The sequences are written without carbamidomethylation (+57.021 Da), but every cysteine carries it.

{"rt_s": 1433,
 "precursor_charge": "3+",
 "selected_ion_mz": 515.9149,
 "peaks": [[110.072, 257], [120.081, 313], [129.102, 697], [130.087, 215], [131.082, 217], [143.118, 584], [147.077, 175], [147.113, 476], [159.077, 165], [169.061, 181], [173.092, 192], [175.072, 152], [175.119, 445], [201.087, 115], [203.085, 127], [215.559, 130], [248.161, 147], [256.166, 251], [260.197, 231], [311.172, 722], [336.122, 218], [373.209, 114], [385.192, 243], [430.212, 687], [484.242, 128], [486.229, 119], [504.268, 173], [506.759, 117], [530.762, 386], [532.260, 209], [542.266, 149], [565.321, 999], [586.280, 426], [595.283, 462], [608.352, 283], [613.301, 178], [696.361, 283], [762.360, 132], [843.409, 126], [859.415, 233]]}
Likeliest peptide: EGGIEAEDHPNHLK (good, 90%)
PTMs: none
Theoretical neutral mass: 1544.7219 Da
Share of listed intensity explained: 35%
Bond coverage: 6 of 13
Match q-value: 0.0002
Source protein: ND11 homolog, NADH dehydrogenase (Ubiquinone) subunit 11 (ND11, D8LJZ5)
Residues: 236-249
Neutral mass: 1544.723 Da
Fragment ions: 147.113 y1, 260.197 y2, 608.352 y5, 373.209 y6^2, 530.762 y9^2, 595.283 y10^2, 129.102 y1-H2O, 130.087 y1-NH3, 843.409 y7-NH3, 586.280 y10-H2O^2, 169.061 b2-H2O, 159.077 a2, 110.072 imm(H)

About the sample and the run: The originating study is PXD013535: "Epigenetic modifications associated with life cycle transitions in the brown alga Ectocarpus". The biological material was derived from Ectocarpus siliculosus. The sample: strain: Ec32; material: histones from isolated nuclei; extract: acid-extracted histones, SDS-PAGE gel band, protease digest. Protease: trypsin. The spectra come from Q Exactive HF-X, and fragmentation was by HCD.